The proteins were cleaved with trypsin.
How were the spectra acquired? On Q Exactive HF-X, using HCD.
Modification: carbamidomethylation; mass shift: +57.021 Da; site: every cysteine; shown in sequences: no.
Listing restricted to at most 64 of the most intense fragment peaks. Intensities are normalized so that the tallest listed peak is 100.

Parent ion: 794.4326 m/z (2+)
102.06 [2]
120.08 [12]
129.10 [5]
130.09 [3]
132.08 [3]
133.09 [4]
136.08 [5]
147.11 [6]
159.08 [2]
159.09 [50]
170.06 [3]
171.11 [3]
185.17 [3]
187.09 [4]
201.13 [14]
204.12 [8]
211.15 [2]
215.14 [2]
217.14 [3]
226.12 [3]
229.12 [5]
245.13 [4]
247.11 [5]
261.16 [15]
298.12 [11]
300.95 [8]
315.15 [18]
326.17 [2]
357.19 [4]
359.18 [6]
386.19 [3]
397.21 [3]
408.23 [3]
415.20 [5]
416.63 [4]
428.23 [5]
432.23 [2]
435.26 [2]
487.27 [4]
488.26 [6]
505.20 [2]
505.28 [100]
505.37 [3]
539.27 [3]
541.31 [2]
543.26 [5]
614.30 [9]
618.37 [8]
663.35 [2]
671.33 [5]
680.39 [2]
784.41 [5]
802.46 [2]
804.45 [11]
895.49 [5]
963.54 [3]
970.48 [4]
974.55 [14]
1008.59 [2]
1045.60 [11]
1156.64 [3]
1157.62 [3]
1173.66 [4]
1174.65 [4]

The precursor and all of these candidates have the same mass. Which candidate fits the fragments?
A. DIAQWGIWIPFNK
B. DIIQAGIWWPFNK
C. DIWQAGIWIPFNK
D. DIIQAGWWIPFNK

DIWQAGIWIPFNK, choice C.

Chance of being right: 0.99
Fragment matches:
147.11,y1
261.16,y2
408.23,y3
505.28,y4
804.45,y6
974.55,y8
1045.60,y9
1173.66,y10
229.12,b2
415.20,b3
543.26,b4
614.30,b5
671.33,b6
784.41,b7
970.48,b8
129.10,y1-H2O
130.09,y1-NH3
487.27,y4-H2O
488.26,y4-NH3
201.13,a2
171.11,internal GI
211.15,internal IP
217.14,internal PF-CO
245.13,internal PF
315.15,internal WQ
359.18,internal PFN
386.19,internal WQA
428.23,internal IWQ
120.08,immonium F
159.09,immonium W
1174.65,y10 isotope